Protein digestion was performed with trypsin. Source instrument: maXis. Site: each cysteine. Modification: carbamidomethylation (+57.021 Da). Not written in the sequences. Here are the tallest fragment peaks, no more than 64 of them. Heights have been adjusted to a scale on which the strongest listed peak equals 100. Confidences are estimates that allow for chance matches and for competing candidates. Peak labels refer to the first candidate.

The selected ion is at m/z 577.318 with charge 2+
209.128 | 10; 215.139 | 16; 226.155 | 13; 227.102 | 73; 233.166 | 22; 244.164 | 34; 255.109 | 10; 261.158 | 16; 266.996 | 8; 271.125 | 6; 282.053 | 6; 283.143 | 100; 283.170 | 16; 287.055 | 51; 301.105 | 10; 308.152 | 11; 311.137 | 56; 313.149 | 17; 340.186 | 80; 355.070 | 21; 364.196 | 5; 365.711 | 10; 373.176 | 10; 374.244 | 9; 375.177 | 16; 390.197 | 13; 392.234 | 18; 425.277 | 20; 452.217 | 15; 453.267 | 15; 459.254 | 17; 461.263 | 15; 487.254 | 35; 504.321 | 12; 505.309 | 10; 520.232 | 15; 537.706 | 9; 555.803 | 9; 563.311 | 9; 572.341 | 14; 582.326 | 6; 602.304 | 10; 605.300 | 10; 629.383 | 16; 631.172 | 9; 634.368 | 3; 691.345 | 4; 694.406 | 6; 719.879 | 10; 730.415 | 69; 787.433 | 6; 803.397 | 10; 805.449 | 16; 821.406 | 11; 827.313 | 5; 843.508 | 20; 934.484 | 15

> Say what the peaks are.
226.16  y_2-H2O
244.16  y_2
283.14  a_2
311.14  b_2
340.19  internal LPE
365.71  y_6++
487.25  internal PEIF
504.32  y_4
730.42  y_6
843.51  y_7

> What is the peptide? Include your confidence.
1) FYLPEIFPK [0.95]

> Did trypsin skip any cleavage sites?
No missed sites.

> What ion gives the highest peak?
The peak at m/z 283.143 is the ion a_2, which here means the first 2 residues (FY), charge 1+, minus CO.